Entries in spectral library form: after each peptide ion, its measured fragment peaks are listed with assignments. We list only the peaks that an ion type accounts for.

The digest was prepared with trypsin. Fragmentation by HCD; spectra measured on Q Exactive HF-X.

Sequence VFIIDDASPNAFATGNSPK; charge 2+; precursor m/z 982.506
120.082 10 immonium F
129.104 2 y1-H2O
147.115 3 y1
199.183 10 internal-II-CO
219.152 29 a2
227.178 5 internal-II
233.168 4 internal-FI-CO
244.169 9 y2
247.147 100 b2
261.163 7 internal-FI
283.143 2 internal-PNA
302.102 4 internal-DDA
331.204 6 y3
342.206 7 internal-IID
344.150 5 internal-IDD
360.232 58 b3
374.250 2 internal-FII
389.135 3 internal-DDAS
415.187 5 internal-IDDA
445.246 2 y4
445.323 4 a4
457.236 6 internal-IIDD
473.317 5 b4
489.277 5 internal-FIID
502.274 14 y5
552.286 5 y11++
603.318 18 y6
674.355 20 y7
685.359 3 b6-H2O
703.376 4 b6
774.415 4 b7
821.426 13 y8
843.430 4 b8-H2O
892.466 7 y9
1006.510 4 y10
1085.555 3 y11-H2O
1086.539 6 y11-NH3
1103.561 95 y11
1172.584 2 y12-H2O
1173.569 3 y12-NH3
1190.595 44 y12
1261.634 18 y13
1376.661 16 y14
1473.682 3 y15-H2O
1491.689 33 y15
1604.773 15 y16
1717.854 2 y17
Est. probability: 0.99

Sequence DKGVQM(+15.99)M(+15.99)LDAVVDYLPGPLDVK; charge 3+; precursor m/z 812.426
129.104 17 y1-H2O
130.088 5 y1-NH3
136.078 16 immonium Y
147.115 11 y1
246.184 4 y2
314.175 4 internal-VVD
326.176 4 internal-PLD
344.186 14 y3-NH3
363.218 6 y7++
378.171 4 internal-VDY
400.225 4 b4
457.270 4 y4-NH3
468.220 6 b8++
480.251 15 internal-PGPLD
525.741 9 b9++
561.257 19 b10++
571.351 5 y5
610.795 12 b11++
628.379 5 y6
660.326 4 b12++
717.840 6 b13++
725.428 100 y7
838.517 10 y8
1001.583 7 y9
1050.475 5 b9
1116.604 11 y10
1215.671 8 y11
1220.579 9 b11
1434.670 4 b13
Est. probability: 0.99

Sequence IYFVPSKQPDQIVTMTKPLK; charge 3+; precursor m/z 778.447
101.073 9 immonium Q
120.082 20 immonium F
129.104 25 y1-H2O
136.077 35 immonium Y
147.115 14 y1
249.163 69 a2
277.158 100 b2
313.192 24 internal-PSK
357.254 29 y3
410.212 6 internal-YFV
412.261 6 internal-VPSK
424.228 82 b3
441.252 37 internal-PSKQ
495.304 10 a4
523.302 12 b4
586.401 7 y5
717.433 7 y6
813.985 6 y14++
818.497 22 y7
857.488 7 y15++
897.017 8 y16-H2O++
897.516 10 y16-NH3++
906.020 96 y16++
917.563 19 y8
955.552 13 y17++
1029.092 13 y18++
1030.633 7 y9
1370.788 29 y12
Est. probability: 0.90
Alternatives: IYFVPSKQPDQIVTMTKLPK | 0.05